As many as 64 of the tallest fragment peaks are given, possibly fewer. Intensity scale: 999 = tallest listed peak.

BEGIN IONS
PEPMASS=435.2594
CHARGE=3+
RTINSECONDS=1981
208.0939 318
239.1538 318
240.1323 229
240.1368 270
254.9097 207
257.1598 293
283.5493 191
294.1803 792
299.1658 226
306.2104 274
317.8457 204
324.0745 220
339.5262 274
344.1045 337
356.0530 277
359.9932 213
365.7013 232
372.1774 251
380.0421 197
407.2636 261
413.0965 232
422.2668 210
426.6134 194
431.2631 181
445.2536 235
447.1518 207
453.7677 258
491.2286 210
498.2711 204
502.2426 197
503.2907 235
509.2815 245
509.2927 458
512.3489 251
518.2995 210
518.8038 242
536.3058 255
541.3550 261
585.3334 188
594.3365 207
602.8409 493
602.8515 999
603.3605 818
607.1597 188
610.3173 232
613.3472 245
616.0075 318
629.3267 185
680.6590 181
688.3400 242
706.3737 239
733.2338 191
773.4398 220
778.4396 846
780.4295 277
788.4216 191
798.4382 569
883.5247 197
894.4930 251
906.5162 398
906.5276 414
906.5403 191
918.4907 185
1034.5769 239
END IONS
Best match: VGLQKIEEIFK
Reliability: 99%
PTMs: none; Formula: C61H102N14O17; Bond coverage: 7 of 10; Organism: Mus musculus; Neutral mass: 1302.756 Da; Order taken from the database: G2-L3, I6-E7, F10-K11
Peaks accounted for:
| m/z | ion |
|---|---|
| 294.18 | y2 |
| 372.18 | internal-IEE |
| 407.26 | y3 |
| 445.25 | y7-NH3^2 |
| 453.77 | y7^2 |
| 509.28 | y8-NH3^2 |
| 518.30 | y4-H2O |
| 536.31 | y4 |
| 594.34 | y10-NH3^2 |
| 602.85 | y10^2 |
| 778.44 | y6 |
| 906.53 | y7 |
| 1034.58 | y8 |

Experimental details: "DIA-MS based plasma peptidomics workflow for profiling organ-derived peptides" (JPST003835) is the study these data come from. The sample comes from Mus musculus. Conditions of this sample: material: muscle; extract: endogenous peptide extract. Digestion protocol: none (no protease). Instrument | timsTOF HT.